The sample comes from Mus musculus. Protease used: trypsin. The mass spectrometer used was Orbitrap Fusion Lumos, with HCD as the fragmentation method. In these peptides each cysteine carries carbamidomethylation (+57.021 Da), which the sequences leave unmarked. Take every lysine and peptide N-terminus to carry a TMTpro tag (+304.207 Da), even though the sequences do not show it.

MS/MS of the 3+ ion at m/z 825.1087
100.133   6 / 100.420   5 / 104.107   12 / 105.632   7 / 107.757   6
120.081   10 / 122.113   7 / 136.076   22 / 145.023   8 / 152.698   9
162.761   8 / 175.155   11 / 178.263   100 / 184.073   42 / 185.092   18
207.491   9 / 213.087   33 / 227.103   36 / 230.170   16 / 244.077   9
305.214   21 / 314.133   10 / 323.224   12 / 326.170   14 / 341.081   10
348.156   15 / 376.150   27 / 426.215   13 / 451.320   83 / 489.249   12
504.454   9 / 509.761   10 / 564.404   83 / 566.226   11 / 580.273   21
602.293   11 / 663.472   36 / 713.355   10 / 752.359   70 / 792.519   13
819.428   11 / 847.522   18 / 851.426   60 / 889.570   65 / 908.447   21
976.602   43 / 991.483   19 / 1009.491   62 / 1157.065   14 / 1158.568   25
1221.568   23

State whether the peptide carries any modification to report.
No, none.

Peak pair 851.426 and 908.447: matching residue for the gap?
Gap: 57.021 | Match: glycine (G) | Residue mass: 57.021

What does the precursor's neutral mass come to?
2472.304 Da, obtained as 3 × (m/z − 1.00728).

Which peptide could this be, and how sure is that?
CDTAVGTPDYISPEVLK 99%

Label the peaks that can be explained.
451.320 y1, 564.404 y2, 663.472 y3, 792.519 y4, 889.570 y5, 976.602 y6, 580.273 b2, 752.359 b4, 851.426 b5, 908.447 b6, 1009.491 b7, 1221.568 b9, 991.483 b7-H2O, 819.428 p-NH3+++, 185.092 int. SP, 213.087 int. PD, 227.103 int. PE, 314.133 int. TPD, 326.170 int. PEV, 376.150 int. PDY, 136.076 Y immonium, 305.214 tag ion

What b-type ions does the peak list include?
b2, b4, b5, b6, b7 and b9.